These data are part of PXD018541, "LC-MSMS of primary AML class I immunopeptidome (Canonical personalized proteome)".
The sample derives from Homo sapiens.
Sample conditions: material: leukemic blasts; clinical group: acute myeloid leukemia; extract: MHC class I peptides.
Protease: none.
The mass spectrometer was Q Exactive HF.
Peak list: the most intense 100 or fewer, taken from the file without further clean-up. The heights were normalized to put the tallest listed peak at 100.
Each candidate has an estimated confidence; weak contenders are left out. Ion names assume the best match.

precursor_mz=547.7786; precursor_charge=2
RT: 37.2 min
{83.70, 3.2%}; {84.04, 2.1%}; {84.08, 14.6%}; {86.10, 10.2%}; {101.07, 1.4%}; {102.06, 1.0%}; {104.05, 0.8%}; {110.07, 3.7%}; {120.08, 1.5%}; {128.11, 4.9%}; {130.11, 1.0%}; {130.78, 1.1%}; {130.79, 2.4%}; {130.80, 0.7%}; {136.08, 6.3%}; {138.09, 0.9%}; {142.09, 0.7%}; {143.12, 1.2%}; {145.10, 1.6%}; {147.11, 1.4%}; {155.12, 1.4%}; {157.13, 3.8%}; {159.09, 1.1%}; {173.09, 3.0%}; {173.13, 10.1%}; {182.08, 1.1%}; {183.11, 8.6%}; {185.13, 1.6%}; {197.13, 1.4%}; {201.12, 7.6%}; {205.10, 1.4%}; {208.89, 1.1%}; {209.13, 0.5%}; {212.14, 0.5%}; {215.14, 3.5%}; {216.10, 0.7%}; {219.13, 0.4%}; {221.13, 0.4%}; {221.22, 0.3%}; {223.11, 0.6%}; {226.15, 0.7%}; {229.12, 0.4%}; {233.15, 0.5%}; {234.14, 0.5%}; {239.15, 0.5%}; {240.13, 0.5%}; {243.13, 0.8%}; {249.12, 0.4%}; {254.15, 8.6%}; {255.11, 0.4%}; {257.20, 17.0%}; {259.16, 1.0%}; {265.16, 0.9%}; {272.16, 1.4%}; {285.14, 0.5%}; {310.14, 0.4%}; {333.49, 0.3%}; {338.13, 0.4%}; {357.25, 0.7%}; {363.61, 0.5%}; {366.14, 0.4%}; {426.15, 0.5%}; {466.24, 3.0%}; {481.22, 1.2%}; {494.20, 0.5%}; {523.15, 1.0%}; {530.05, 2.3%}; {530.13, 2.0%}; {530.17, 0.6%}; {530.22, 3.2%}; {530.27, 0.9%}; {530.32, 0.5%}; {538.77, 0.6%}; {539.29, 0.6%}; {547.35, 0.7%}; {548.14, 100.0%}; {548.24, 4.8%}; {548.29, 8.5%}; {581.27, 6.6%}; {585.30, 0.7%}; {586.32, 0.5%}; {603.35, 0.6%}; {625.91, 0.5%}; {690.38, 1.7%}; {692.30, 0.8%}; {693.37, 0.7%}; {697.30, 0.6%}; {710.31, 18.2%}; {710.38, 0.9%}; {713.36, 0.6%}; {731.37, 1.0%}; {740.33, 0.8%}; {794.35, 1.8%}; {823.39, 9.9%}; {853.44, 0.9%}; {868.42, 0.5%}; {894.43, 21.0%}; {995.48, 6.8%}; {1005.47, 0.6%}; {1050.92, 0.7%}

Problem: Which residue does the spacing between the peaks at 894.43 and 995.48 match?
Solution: A gap of 101.05 fits threonine (T), residue mass 101.05.

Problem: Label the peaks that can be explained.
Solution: 894.43 (y7), 710.31 (y5), 86.10 (Imm-L/I), 173.13 (a2), 823.39 (y6), 254.15 (b3-H2O), 183.11 (b2-H2O), 201.12 (b2), 995.48 (y8), 581.27 (y4), 136.08 (Imm-Y), 157.13 (internal AI-CO), 215.14 (internal IE-CO), 173.09 (internal TA), 466.24 (y3), 84.04 (Imm-E-H2O), 145.10 (internal TA-CO), 185.13 (internal AI), 272.16 (b3), 101.07 (Imm-Q), 182.08 (y1), 102.06 (Imm-E), 243.13 (internal IE), 692.30 (y5-H2O), 538.77 (parent-H2O^2), 310.14 (y2)

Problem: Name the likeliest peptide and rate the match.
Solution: VTAIEDRQY (99%)

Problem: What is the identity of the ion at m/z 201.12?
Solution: m/z 201.12 represents b2, namely the first 2 residues (VT), charge 1+.

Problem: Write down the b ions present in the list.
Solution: b2 and b3.

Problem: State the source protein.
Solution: Protein arginine N-methyltransferase 1 (PRMT1, Q99873), residues 200 to 208.

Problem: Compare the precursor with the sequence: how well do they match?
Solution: Referenced to the computed m/z of 547.7775, the error is +2.1 ppm.